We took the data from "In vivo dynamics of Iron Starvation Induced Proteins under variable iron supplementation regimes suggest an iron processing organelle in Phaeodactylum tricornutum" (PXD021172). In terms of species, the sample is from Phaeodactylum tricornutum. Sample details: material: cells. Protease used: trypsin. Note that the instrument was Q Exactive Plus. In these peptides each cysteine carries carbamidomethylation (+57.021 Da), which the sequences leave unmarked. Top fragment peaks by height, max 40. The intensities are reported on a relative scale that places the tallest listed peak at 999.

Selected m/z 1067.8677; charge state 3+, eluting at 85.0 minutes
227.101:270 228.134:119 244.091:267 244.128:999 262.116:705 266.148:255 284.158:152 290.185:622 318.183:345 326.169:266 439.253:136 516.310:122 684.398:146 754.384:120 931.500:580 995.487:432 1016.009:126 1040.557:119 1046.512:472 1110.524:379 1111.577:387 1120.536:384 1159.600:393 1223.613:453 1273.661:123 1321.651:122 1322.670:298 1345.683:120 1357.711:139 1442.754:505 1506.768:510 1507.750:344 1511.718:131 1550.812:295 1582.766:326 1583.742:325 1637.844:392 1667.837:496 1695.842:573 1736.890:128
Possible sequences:
1) FNLTEEETRPFFALPSVLDGM[+15.9949]FQLVER - 90%
Modifications: oxidation on M21; Theoretical neutral mass: 3200.5852 Da; Precursor mass error: -1.2 ppm; Explained intensity: 44%; Source protein: oligopeptidase A (PTTT1_LOCUS2344, A0A8J9RZ95)
Ion assignments: [(516.31, "y4"), (995.49, "y8"), (1110.52, "y9 +D"), (1223.61, "y10 +L"), (1322.67, "y11 +V"), (1506.77, "y13 +PS"), (262.12, "b2 +FN"), (1120.54, "b9"), (1511.72, "b12 +PFF"), (1582.77, "b13 +A"), (1695.84, "b14 +L"), (931.50, "y8-CH4SO"), (1667.84, "a14"), (266.15, "int PSV-H2O"), (284.16, "int PSV")]